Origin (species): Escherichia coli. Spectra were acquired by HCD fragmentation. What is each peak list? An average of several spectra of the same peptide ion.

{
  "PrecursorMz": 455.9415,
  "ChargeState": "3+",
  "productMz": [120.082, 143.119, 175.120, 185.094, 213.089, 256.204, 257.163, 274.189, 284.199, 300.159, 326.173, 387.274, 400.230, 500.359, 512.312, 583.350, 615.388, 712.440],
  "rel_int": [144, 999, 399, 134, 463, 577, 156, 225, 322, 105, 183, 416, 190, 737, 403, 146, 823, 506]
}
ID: [+57.0215]-LLDLAAPDIIVR (99%)
PTMs: carbamidomethylation on the N-terminus
Chemical formula: C62H108N16O18
Theoretical neutral mass: 1364.8028 Da
Share of listed intensity explained: 95%
Backbone bonds with an ion: 9 of 11
Protein's organism: Escherichia coli
Residues whose order the peaks leave open: L1-L2, D3-L4
Peak identities:
a1 143.119
y1 175.120
internal PD-CO 185.094
internal PD 213.089
a2 256.204
y2-NH3 257.163
y2 274.189
b2 284.199
internal DLA 300.159
internal PDI 326.173
y3 387.274
y4 500.359
b4 512.312
b5 583.350
y5 615.388
y6 712.440